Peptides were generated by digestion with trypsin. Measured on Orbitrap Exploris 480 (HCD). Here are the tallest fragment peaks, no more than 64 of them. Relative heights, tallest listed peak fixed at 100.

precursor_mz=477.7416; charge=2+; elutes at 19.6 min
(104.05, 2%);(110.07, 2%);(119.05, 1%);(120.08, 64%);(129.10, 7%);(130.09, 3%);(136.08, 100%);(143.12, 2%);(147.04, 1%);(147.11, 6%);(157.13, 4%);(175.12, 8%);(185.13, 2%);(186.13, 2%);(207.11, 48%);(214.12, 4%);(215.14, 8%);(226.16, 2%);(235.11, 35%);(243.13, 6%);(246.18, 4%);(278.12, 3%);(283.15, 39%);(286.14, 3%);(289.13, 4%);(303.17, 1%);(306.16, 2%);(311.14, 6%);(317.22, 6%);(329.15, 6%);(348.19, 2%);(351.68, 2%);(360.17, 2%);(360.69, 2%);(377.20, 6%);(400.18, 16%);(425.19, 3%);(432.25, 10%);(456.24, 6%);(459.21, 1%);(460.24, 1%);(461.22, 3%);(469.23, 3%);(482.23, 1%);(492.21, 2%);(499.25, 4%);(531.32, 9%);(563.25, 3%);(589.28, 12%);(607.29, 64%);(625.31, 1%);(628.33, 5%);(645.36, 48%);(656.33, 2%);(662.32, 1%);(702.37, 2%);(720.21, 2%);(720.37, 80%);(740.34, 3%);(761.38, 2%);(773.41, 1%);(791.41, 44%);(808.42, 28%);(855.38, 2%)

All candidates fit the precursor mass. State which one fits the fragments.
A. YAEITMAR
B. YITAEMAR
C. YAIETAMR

Best fit: C
b and y ions matched in the spectrum: 6 for A, 3 for B and 9 for C.

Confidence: near certain
Peak assignments: imm. Y at 136.08, y6 at 720.37, y5 at 607.29, a2 at 207.11, y7 at 791.41, b2 at 235.11, y5-H2O at 589.28, y1 at 175.12, int IE-CO at 215.14, y3 at 377.20, int IE at 243.13, int AI-CO at 157.13, y2-NH3 at 289.13, y4-NH3 at 461.22, y6++ at 360.69, y2 at 306.16, b3 at 348.19, y6-H2O++ at 351.68, imm. M at 104.05, y6-H2O at 702.37, int AI at 185.13, y3-NH3 at 360.17, y4-H2O at 460.24
Probable second peptide in the scan: FYNVDAVK, charge 2, m/z 478.25; its peaks: y1 at 147.11, y2 at 246.18, b2 at 311.14, y3 at 317.22, b3 at 425.19, y4 at 432.25, y5 at 531.32, y6 at 645.36, y7 at 808.42